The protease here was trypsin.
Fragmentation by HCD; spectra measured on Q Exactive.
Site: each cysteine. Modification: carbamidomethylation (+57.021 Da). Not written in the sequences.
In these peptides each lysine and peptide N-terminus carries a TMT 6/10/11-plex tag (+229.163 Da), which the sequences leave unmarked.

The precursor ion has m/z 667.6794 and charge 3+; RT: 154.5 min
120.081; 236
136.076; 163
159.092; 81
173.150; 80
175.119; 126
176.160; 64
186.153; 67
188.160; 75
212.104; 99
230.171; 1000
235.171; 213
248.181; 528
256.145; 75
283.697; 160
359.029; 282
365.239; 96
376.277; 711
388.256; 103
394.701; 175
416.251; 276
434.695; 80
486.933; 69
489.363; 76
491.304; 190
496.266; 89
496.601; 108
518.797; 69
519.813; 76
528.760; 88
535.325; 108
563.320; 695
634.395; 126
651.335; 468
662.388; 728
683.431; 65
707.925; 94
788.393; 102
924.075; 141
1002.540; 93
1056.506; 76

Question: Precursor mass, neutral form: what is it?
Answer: 2000.016 Da, obtained as 3 × (m/z − 1.00728).

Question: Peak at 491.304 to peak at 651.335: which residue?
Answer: gap=160.031; residue=cysteine (C) with carbamidomethylation; residue mass=160.031

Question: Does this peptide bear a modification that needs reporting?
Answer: No reportable modification.

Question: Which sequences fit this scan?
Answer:
1. WFVPWGPNHCDK 99%

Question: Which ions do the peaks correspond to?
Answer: 120.08 is F immonium, 159.09 is W immonium, 212.10 is internal PN, 230.17 is tag ion, 376.28 is y1, 388.26 is a1, 394.70 is y4(2+), 416.25 is b1, 491.30 is y2, 528.76 is y7(2+), 535.33 is a2, 563.32 is b2, 634.40 is a3, 651.34 is y3, 662.39 is b3, 788.39 is y4, 1002.54 is b6, 1056.51 is y7